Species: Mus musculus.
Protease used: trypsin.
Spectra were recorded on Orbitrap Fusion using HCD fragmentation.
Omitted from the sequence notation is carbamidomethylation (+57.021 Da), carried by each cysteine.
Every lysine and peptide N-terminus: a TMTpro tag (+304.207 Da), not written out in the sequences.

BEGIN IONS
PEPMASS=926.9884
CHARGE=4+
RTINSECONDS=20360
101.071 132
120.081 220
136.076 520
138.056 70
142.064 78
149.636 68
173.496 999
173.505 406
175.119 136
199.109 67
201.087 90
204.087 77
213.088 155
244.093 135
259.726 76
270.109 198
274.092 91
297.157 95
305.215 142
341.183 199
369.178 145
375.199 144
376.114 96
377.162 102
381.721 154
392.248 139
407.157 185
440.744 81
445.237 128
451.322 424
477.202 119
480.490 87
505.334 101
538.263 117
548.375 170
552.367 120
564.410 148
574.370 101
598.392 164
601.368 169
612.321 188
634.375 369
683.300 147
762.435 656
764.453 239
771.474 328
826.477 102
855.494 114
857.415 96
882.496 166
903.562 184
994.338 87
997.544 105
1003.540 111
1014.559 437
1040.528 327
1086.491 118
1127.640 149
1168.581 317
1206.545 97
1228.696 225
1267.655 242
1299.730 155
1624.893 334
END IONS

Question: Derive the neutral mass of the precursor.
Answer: Evaluating 4 × (m/z − 1.00728) gives 3703.924 Da.

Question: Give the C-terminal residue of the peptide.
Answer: Arginine (R).

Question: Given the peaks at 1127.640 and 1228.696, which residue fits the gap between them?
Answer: The residue matching the gap of 101.056 is threonine (T), residue mass 101.048.

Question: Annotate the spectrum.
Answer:
175.119: y1
375.199: y3
601.368: y5
771.474: y7
1014.559: y9
1127.640: y10
1228.696: y11
1299.730: y12
1624.893: y15
392.248: b1
505.334: b2
634.375: b3
762.435: b4
1040.528: b6
1168.581: b7
1267.655: b8
997.544: y9-17
201.087: int AE
213.088: int PD
244.093: int DQ
270.109: int PDG
369.178: int VPDG
407.157: int QYD
101.071: Imm-Q
136.076: Imm-Y
305.215: tag ion

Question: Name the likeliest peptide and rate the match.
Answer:
  SLEQYDQVPDGVSGTSLPDLATLNEGILLAER, 0.99